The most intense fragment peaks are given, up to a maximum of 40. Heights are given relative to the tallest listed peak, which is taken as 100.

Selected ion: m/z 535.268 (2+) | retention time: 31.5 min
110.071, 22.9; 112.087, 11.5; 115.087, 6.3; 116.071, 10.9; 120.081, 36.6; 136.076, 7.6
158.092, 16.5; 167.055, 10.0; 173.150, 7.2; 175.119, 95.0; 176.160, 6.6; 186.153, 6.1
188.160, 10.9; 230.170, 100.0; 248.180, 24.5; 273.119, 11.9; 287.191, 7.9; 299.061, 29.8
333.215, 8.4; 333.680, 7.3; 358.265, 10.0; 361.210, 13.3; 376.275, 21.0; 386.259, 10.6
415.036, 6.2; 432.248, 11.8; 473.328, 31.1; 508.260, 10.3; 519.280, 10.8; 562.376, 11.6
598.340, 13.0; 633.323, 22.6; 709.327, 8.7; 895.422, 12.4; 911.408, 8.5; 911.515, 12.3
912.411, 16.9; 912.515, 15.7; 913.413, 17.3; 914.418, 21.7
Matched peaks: [(175.119, "y1"), (709.327, "y6"), (361.210, "b1"), (432.248, "b2"), (519.280, "b3"), (633.323, "b4"), (895.422, "b6"), (158.092, "y1-NH3"), (273.119, "y2-NH3"), (333.215, "a1"), (112.087, "R-NH3 immonium"), (120.081, "F immonium"), (230.170, "intact tag")]
Call: [TMT6plex]-MASNFDR
Confidence: confident, 99%
Other contenders: none found
Formula: C42[13C]4H73N12[15N]O14S; Intensity explained: 50%; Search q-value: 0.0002; Source protein: Heterogeneous nuclear ribonucleoprotein M (HNRNPM, I3J012); Protein positions: 528-534; Taxon: Oreochromis niloticus; Precursor neutral mass: 1068.521 Da; Order taken from the database: F5-D6

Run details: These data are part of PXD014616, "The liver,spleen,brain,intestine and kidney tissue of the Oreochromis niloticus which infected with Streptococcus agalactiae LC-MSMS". Sample source (organism): Oreochromis niloticus niloticus. Nile tilapia were infected with a virulent Streptococcus agalactiae strain (HN016) or its attenuated passage-derived strain (YM001), alongside uninfected controls, to study how the pathogen causes acute meningitis. Host tissues were analysed by TMT-labelled quantitative proteomics with high-pH peptide fractionation. Recorded for this sample: fraction: 10. The digesting enzyme was trypsin. The measurements used Q Exactive as the mass spectrometer and HCD for fragmentation.